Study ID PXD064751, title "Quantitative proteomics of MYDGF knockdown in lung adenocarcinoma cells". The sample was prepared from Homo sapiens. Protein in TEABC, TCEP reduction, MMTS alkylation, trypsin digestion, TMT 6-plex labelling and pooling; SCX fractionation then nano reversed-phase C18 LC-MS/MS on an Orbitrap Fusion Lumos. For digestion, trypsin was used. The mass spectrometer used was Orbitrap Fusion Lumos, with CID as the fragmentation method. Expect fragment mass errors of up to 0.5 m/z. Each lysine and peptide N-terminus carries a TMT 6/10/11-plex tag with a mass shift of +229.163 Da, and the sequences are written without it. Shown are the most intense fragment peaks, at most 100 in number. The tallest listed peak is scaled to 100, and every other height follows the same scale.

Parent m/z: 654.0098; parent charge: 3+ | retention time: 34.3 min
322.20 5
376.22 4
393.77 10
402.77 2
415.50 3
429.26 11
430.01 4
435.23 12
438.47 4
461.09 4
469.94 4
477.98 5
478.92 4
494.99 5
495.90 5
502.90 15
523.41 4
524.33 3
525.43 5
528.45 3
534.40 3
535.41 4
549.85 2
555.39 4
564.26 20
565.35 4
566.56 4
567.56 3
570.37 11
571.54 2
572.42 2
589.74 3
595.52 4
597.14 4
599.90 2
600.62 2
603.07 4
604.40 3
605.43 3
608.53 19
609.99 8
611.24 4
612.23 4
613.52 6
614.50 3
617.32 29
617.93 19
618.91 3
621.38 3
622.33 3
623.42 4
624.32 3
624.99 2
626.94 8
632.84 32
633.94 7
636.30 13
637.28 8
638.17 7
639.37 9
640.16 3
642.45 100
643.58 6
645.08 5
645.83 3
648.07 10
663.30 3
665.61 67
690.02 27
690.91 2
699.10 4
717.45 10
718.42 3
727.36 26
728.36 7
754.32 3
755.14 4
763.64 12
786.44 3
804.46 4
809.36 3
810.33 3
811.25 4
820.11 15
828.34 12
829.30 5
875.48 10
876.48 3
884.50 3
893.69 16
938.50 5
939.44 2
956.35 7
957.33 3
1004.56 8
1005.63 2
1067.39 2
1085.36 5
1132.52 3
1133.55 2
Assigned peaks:
322.20,y2
429.26,a2
435.23,y3
502.90,b7++
564.26,y4
565.35,y4 M+1
570.37,b3
571.54,b3 M+1
608.53,b9-H2O++
617.32,b9++
648.07,parent-H2O+++
690.02,b10-H2O++
717.45,b4
718.42,b4 M+1
727.36,y5
728.36,y5 M+1
763.64,b11++
786.44,b5-H2O
804.46,b5
810.33,y6-H2O
820.11,b12++
828.34,y6
829.30,y6 M+1
875.48,b6
876.48,b6 M+1
893.69,b13++
956.35,y7
957.33,y7 M+1
1004.56,b7
1005.63,b7 M+1
1132.52,b8
Best hit: QVIFSAEQTYELM[Oxidation]R, probability 99%
Elemental formula: C84[13C]4H139N20[15N]O27S
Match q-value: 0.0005
Organism: Homo sapiens
Measured neutral mass: 1959.008 Da